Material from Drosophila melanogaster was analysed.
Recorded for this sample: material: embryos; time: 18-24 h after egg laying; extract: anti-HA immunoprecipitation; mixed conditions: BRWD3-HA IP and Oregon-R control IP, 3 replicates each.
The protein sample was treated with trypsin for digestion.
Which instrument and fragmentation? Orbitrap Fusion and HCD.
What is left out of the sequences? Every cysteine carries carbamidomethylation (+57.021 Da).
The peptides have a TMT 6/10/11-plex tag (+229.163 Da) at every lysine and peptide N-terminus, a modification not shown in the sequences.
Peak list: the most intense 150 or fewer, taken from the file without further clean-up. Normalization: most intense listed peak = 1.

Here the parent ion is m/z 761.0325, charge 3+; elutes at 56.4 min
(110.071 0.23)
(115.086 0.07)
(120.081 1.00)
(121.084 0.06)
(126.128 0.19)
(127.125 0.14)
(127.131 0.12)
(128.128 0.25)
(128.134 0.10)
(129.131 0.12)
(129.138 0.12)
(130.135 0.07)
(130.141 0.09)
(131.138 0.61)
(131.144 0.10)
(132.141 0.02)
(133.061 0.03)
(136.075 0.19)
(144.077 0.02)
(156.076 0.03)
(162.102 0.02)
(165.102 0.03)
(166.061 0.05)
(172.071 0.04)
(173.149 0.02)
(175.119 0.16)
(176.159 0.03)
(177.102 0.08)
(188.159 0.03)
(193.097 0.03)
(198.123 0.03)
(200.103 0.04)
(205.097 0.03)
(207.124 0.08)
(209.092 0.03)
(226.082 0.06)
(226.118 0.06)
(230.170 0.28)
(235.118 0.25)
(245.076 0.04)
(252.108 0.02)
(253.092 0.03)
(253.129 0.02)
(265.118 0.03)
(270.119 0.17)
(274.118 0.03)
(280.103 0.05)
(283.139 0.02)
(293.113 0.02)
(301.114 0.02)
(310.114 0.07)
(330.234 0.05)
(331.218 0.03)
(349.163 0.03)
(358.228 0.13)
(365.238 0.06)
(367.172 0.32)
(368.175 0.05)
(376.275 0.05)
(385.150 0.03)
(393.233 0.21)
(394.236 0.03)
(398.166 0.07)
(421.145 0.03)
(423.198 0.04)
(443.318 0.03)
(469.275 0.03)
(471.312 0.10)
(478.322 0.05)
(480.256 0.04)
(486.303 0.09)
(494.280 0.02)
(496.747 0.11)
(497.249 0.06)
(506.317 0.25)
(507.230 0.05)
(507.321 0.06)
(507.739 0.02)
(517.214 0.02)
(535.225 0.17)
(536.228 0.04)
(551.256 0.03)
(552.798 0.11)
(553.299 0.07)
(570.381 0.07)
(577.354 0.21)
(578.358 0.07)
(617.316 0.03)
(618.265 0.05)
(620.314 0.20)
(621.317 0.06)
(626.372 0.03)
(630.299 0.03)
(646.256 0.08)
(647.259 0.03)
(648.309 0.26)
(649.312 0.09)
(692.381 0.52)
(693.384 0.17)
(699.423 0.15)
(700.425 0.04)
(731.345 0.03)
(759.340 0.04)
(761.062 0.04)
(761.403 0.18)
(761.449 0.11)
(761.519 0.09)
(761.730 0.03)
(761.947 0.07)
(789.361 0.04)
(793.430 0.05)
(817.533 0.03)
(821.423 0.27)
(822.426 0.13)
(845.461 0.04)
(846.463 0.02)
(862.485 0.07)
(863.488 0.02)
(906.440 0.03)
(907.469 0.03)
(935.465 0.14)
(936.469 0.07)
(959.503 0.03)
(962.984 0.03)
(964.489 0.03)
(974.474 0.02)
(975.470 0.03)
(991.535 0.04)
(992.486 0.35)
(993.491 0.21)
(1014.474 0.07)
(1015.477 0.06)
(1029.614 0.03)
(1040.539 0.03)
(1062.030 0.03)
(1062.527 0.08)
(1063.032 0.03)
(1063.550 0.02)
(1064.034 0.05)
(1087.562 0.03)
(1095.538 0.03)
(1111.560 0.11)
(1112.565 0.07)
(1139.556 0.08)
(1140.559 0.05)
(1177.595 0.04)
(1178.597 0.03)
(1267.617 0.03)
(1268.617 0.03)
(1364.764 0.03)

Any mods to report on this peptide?
No modifications to list.

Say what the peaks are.
y1 +N 133.061, y2 +H 270.119, y3 +P 367.172, y4 +L 480.256, y5 +H 617.316, y7 +GD 789.361, y9 +PQ 1014.474, y9(2+) 507.739, b1 +Y 393.233, b2 +I 506.317, b3 +A 577.354, b4 +D 692.381, b5 +E 821.423, b6 +N 935.465, b7 +G 992.486, b8 +F 1139.556, b9 +Q 1267.617, y2-18 252.108, y2-17 253.092, y3-18 349.163, b7-18 974.474, a1 365.238, a2 478.322, a5 793.430, a6 907.469, a7 964.489, a8 1111.560, NG-28 internal 144.077, NG internal 172.071, GF-28 internal 177.102, QP-28 internal 198.123, GF internal 205.097, PH-28 internal 207.124, QP internal 226.118, PH internal 235.118, DE internal 245.076, PQG internal 283.139, ENG internal 301.114, GDH internal 310.114, PQGD internal 398.166, GDHL internal 423.198, PQGDH internal 535.225, PQGDHL internal 648.309, immonium H 110.071, immonium F 120.081, immonium Y 136.075, intact tag 230.170, reporter 126.128, reporter 127.125, reporter 127.131, reporter 128.128, reporter 128.134, reporter 129.131, reporter 129.138, reporter 130.135, reporter 130.141, reporter 131.138, reporter 131.144, immonium F M+1 121.084, reporter M+1 132.141, y3 M+1 368.175, b1 M+1 394.236, b2 M+1 507.321, PQGDH internal M+1 536.228, b3 M+1 578.358, PQGDHL internal M+1 649.312, b4 M+1 693.384, b5 M+1 822.426, b6 M+1 936.469, b7 M+1 993.491, y9 M+1 1015.477, a8 M+1 1112.565, b8 M+1 1140.559, b9 M+1 1268.617

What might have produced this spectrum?
  YIADENGFQPQGDHLPHN (99%)

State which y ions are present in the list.
y1, y2, y3, y4, y5, y7 and y9.

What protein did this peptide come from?
Cuticular protein 65Av (Cpr65Av, Q8I0P8), residues 94 to 111.

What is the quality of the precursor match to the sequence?
The m/z should be 761.0327 in theory, so the error is -0.3 ppm.

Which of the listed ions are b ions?
b1, b2, b3, b4, b5, b6, b7, b8 and b9.